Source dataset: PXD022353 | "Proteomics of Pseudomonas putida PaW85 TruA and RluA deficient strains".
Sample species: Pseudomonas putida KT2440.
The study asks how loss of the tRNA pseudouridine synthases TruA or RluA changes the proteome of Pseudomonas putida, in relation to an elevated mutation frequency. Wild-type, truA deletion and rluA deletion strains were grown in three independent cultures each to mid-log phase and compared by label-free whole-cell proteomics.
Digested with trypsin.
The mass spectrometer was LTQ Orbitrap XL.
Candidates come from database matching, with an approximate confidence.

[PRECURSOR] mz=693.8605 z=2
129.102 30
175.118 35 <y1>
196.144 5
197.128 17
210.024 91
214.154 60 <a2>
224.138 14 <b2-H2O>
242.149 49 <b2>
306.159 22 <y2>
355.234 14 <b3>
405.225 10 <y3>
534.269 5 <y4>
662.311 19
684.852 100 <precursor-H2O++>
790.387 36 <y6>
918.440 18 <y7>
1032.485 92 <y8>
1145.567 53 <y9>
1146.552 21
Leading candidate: QLINQQQEVMR
Reliability: very strong, 99%
Modifications: none
Molecular formula: C57H99N19O19S
Calculated mass: 1385.7085 Da
Precursor error: -1.5 ppm
Backbone bonds with an ion: 8 of 10
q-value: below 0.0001
Taxon: Pseudomonas putida